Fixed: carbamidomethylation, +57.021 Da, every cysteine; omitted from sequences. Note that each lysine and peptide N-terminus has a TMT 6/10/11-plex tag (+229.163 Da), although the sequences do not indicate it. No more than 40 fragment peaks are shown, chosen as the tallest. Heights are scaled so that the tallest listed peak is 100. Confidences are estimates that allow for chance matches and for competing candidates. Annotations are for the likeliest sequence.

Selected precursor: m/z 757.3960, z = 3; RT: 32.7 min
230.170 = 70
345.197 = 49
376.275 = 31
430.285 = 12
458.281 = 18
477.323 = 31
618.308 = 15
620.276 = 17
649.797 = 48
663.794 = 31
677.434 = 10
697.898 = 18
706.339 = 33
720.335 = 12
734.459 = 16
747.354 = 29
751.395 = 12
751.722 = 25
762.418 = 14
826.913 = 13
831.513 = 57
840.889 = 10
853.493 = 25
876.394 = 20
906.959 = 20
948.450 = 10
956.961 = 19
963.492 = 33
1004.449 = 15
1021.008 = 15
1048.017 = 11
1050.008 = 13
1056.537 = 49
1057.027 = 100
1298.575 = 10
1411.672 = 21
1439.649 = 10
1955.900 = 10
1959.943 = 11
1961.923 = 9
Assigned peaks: nothing assigned
Peptide call: no peptide assigned

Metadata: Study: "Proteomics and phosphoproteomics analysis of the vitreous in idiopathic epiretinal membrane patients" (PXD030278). The sample comes from Homo sapiens. Digestion: trypsin. Instrument and fragmentation method: Orbitrap Exploris 480, HCD.